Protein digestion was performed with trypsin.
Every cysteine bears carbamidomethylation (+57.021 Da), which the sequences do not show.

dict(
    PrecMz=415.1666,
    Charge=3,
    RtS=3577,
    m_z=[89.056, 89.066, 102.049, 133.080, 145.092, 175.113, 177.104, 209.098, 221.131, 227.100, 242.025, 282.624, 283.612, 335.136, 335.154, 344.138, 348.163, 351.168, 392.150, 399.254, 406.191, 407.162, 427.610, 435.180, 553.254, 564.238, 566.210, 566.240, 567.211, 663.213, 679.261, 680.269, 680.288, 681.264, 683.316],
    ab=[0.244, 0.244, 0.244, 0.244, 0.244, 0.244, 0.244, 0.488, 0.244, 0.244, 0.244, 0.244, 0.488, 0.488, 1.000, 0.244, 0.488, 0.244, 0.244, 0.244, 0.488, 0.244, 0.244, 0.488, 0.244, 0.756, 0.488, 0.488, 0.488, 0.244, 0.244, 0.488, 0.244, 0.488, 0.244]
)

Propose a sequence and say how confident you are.
HAPEENCACR - 99%

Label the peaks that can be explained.
175.11: y1, 209.10: b2, 282.62: b5++, 283.61: y4++, 335.15: y2, 406.19: y3, 564.24: b5, 566.21: y4, 663.21: y5-NH3, 680.27: y5

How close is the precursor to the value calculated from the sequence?
The mass error is -7.2 ppm, as the calculated m/z is 415.1696.

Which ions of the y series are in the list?
y1, y2, y3, y4 and y5.

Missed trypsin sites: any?
Missed cleavages: none.

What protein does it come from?
D-glycero-beta-D-manno-heptose-1,7-bisphosphate 7-phosphatase (gmhB, O25531, Helicobacter pylori), residues 94 to 103.